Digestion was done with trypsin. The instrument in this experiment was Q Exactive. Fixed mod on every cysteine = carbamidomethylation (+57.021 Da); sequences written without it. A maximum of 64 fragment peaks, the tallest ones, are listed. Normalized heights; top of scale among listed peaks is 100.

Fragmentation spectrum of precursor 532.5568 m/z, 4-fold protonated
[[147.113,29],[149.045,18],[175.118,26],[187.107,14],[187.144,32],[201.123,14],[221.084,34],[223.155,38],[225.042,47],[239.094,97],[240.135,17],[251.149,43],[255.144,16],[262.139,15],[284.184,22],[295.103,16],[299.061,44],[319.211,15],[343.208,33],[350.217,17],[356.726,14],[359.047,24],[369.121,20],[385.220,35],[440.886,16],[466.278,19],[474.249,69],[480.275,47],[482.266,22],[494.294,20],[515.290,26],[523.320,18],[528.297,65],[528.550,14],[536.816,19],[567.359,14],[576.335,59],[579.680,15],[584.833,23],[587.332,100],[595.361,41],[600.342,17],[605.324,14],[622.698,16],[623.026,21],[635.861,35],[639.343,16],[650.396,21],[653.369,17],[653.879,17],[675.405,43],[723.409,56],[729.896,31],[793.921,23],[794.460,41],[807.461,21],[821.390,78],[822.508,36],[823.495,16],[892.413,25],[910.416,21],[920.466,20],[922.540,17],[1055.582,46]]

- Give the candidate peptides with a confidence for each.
  LRDPLQVHLPLRQIGEKD
Conf.: confident, 99%

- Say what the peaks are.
  y2 at 262.14, VHL internal at 350.22, b3 at 385.22, b8(2+) at 480.28, b4 at 482.27, y9(2+) at 528.30, b9(2+) at 536.82, a5 at 567.36, b10-H2O(2+) at 576.34, b15(3+) at 579.68, y10(2+) at 584.83, b5 at 595.36, b16(3+) at 622.70, b16(3+) iso1 at 623.03, y11(2+) at 653.37, b6 at 723.41, y9 at 1055.58

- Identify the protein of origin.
  Calcium uniporter protein, mitochondrial (MCU, Q8NE86, Homo sapiens), residues 334 to 351.

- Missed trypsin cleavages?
  3 in total, after R2, R12 and K17.